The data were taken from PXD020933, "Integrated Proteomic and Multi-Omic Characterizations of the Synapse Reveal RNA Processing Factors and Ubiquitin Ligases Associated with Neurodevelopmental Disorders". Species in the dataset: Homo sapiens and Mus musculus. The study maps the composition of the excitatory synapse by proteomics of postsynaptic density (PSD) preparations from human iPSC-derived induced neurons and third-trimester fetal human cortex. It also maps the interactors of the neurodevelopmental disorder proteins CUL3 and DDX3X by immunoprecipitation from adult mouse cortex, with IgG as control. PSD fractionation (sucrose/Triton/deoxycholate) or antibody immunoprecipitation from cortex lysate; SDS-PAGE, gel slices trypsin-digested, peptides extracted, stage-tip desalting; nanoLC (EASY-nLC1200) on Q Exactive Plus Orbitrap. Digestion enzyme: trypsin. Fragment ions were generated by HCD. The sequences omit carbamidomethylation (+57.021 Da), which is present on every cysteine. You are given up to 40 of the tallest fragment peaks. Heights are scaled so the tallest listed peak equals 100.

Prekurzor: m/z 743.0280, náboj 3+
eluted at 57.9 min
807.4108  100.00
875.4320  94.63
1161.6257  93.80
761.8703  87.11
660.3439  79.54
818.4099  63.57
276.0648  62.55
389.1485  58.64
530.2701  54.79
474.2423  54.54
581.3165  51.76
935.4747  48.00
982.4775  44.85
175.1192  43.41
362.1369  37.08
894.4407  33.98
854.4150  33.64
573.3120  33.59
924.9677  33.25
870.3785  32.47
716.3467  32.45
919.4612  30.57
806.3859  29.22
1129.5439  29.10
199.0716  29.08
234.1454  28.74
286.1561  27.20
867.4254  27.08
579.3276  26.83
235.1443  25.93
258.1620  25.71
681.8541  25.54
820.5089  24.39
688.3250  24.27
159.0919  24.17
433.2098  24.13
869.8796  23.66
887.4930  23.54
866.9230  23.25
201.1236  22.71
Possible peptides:
  LACTHTGIQFYQFSVGNQR (confidence 99%)
Error: -0.8 ppm | Explained intensity: 28% | Protein's organism: Homo sapiens | Precursor neutral mass: 2226.062 Da | Order not shown by the fragments: L1-I8, G16-Q18
Labelled peaks: 175.1192 y1 | 474.2423 y4 | 573.3120 y5 | 660.3439 y6 | 807.4108 y7 | 854.4150 b8 | 935.4747 y8 | 982.4775 b9 | 1129.5439 b10